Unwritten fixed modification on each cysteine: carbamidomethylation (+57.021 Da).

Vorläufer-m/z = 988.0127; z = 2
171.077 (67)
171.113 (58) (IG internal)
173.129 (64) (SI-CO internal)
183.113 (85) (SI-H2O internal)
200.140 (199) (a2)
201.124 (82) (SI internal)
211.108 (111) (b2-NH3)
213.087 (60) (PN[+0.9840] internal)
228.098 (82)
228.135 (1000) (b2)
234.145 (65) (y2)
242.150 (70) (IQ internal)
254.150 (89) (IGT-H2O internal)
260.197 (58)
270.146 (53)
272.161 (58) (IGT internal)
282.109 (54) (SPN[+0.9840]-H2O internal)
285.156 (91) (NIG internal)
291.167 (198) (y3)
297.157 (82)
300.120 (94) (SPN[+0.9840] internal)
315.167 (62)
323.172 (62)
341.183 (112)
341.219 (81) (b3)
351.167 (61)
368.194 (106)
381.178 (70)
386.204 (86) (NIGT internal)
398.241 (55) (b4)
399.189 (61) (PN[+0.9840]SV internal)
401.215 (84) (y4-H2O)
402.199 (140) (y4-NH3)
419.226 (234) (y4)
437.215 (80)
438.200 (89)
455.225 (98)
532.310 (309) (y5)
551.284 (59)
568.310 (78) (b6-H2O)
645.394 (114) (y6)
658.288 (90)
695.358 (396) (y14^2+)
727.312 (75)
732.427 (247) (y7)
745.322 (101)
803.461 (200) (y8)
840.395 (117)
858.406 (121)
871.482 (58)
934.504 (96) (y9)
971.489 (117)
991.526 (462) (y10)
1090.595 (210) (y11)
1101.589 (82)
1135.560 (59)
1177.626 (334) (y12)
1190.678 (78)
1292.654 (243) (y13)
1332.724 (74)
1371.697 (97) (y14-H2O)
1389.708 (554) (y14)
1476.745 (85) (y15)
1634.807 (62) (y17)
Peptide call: INIGTSPN[+0.9840]SVGMASIIQGSK
P(correct): 99%
Modified residues: deamidation on N8
Elemental formula: C83H143N23O30S
Monoisotopic mass: 1974.0092 Da
Matched intensity: 76%
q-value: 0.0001
Protein match: Autotransporter beta-domain protein (HMPREF0397_1159, D5RD74)
Neutral mass: 1974.011 Da
Order not fixed by the main ion series: I1-N2, S19-K20

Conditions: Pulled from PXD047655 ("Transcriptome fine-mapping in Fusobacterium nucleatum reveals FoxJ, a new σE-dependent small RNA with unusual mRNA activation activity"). The biological material was derived from Fusobacterium nucleatum subsp. nucleatum ATCC 23726. Experimental condition: strain: ATCC 23726; material: cells; genome: NZ_CP028109.1. Proteins were proteolysed with trypsin. Fragment spectra were generated by HCD and measured on Orbitrap Fusion.